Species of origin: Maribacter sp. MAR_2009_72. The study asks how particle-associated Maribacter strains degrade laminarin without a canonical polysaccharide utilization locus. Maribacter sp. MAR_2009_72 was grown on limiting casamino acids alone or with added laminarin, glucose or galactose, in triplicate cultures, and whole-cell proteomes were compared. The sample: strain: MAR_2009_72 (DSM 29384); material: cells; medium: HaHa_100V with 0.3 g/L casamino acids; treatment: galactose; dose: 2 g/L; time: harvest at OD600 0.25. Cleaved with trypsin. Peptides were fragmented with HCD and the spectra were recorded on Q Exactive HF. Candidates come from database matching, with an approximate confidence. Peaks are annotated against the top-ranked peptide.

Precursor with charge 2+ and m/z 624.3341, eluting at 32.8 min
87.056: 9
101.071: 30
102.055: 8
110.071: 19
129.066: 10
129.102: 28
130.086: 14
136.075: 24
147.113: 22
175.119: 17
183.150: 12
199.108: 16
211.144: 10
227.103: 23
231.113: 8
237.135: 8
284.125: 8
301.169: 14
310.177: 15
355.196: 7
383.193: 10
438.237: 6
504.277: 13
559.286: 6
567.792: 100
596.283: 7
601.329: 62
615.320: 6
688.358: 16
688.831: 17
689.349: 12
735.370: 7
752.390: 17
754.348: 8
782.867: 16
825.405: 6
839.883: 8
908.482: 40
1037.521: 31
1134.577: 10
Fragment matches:
y1+	147.113
y2+	310.177
y3+	438.237
y6+	752.390
y8+	908.482
y9+	1037.521
y10+	1134.577
y10++	567.792
b2+	211.144
y1-H2O+	129.102
y1-NH3+	130.086
y6-NH3+	735.370
a2+	183.150
int PE-CO	199.108
int PE	227.103
int PEG	284.125
int PEGV	383.193
Q immonium	101.071
E immonium	102.055
Y immonium	136.075
Possible sequences:
1. IPEGVQSVQYK 99%
Modified residues: none; Chemical formula: C56H90N14O18; Calculated mass: 1246.6558 Da; Explained intensity: 61%; Bonds covered: 7 of 10; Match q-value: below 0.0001